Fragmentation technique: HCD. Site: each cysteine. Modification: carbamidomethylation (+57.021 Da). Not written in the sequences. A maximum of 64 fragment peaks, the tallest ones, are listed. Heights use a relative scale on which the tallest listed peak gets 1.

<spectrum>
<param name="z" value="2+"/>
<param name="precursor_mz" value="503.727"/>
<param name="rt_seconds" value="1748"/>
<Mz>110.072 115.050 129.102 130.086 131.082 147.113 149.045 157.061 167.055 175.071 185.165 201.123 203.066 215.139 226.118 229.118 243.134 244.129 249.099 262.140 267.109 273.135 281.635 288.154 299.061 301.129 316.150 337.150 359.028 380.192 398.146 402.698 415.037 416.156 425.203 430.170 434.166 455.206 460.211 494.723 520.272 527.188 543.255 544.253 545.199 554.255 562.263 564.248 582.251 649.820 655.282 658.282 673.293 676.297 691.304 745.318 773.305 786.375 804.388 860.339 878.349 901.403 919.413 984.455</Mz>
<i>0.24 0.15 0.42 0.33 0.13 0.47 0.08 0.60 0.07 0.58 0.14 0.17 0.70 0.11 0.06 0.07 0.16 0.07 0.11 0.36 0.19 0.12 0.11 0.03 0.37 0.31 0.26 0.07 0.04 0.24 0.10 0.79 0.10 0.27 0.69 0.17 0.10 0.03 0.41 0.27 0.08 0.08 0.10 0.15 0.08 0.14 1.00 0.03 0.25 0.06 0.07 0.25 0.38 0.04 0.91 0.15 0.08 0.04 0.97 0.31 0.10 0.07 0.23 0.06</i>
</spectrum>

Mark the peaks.
y1 +K at 147.113 | y2 +D at 262.140 | y3 +Y at 425.203 | y4 +H at 562.263 | y4^2 at 281.635 | y5 +E at 691.304 | y6 +L at 804.388 | y6^2 at 402.698 | y7 +D at 919.413 | y7^2 at 460.211 | b2 +SD at 203.066 | b3 +L at 316.150 | b5 +EH at 582.251 | b6 +Y at 745.318 | b7 +D at 860.339 | y1-H2O at 129.102 | y1-NH3 at 130.086 | y2-H2O at 244.129 | y4-H2O at 544.253 | y5-H2O at 673.293 | y5-H2O^2 at 337.150 | y6-H2O at 786.375 | y7-H2O at 901.403 | a2 at 175.071 | a3 at 288.154 | a5 at 554.255 | p-H2O^2 at 494.723 | int DL-CO at 201.123 | int LE-CO at 215.139 | int DL at 229.118 | int LE at 243.134 | int EH-H2O at 249.099 | int EH at 267.109 | int HY-CO at 273.135 | int HY at 301.129 | int LEH at 380.192 | int HYD at 416.156 | int EHY at 430.170 | int LEHY at 543.255 | int EHYD at 545.199 | imm. H at 110.072

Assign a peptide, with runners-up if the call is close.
{"SDLEHYDK": "very high"}

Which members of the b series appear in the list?
b2, b3, b5, b6 and b7.

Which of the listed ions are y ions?
y1, y2, y3, y4, y5, y6 and y7.

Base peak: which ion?
m/z 562.263 is labelled y4, which refers to the last 4 residues (HYDK), charge 1+.